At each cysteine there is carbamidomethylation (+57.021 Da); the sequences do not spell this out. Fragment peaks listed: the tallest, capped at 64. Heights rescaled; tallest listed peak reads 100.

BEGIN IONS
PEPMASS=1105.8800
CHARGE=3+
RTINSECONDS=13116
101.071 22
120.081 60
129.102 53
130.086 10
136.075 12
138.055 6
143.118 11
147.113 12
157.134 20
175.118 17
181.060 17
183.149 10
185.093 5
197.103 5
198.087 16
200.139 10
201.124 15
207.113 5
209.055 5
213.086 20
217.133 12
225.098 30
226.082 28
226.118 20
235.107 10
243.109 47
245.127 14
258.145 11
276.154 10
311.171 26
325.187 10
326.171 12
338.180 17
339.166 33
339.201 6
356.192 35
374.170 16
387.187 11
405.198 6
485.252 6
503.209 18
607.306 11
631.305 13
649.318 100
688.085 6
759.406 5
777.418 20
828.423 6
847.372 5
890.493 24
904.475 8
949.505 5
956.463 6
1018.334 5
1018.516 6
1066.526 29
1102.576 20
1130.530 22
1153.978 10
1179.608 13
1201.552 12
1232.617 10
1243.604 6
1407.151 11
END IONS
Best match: QNLFSFDSEVQRLDFSGIEPDIKPFEEK at M+1 (0.85); QNLFSFDSEVQ(+0.98)RLDFSGIEPDIKPFEEK (0.05)
The 1 Da shift has two readings: isotope or deamidation.
Modifications: none
Elemental formula: C150H224N36O49
Explained intensity: 65%
Cleavages seen: 9 of 27
Protein: Dedicator of cytokinesis protein 11 (DOCK11, Q5JSL3)
Observed mass: 3314.618 Da (M+1 peak)
Peaks accounted for for the leading candidate: 101.071 a1; 120.081 immonium F; 129.102 y1-H2O; 130.086 y1-NH3; 147.113 y1; 185.093 internal PD-CO; 207.113 internal FS-CO; 213.086 internal PD; 217.133 internal PF-CO; 225.098 b2-H2O; 226.082 b2-NH3; 235.107 internal FS; 243.109 b2; 245.127 internal PF; 258.145 y2-H2O; 276.154 y2; 326.171 internal PDI; 338.180 b3-H2O; 339.166 b3-NH3; 356.192 b3; 374.170 internal PFE; 387.187 y3-H2O; 405.198 y3; 485.252 b4-H2O; 607.306 y10-H2O++; 631.305 y5-H2O; 649.318 y5; 759.406 y6-H2O; 777.418 y6; 890.493 y7; 1102.576 y9; 1179.608 y20-H2O++

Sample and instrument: The sample was taken from Homo sapiens. Conditions of this sample: material: peripheral blood mononuclear cells; treatment: untreated control; extract: nuclear proteins; method: Q Exactive LC-MS/MS. Digested with trypsin. Peptide fragmentation: HCD.